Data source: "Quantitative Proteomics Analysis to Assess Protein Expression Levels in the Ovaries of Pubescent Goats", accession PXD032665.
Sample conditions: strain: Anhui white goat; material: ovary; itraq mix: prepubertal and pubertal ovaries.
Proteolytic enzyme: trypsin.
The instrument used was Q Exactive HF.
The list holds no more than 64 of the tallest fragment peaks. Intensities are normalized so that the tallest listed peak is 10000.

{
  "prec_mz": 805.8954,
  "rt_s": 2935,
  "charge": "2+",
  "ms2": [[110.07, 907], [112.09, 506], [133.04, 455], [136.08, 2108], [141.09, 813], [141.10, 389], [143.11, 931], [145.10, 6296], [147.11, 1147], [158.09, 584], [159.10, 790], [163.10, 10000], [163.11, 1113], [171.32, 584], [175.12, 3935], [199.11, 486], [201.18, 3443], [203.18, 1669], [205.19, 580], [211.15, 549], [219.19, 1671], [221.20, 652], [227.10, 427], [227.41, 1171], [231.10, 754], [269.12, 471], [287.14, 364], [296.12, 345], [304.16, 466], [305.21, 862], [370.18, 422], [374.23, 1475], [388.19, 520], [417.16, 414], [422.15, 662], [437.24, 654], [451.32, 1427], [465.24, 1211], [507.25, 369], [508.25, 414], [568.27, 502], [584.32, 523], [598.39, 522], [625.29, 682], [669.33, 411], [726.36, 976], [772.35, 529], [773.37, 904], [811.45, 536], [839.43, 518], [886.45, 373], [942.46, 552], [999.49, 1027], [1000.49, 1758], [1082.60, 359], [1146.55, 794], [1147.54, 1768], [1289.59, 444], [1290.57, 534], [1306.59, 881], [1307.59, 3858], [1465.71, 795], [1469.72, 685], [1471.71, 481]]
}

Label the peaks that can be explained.
112.09	imm R-NH3
133.04	imm C(cam)
136.08	imm Y
158.09	y(1)-NH3
175.12	y(1)
287.14	y(2)-NH3
304.16	y(2)
305.21	whole tag
388.19	y(3)-NH3
437.24	a(1)
465.24	b(1)
568.27	y(4)
584.32	a(2)
625.29	y(5)
669.33	b(3)
726.36	b(4)
772.35	y(6)
811.45	a(5)
839.43	b(5)
942.46	y(8)
999.49	y(9)
1146.55	y(10)

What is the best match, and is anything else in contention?
1. (itraq8)-C(cam)FGGLFGYTER | 99%

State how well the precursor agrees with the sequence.
Calculation gives m/z 805.9006, hence an error of -6.4 ppm.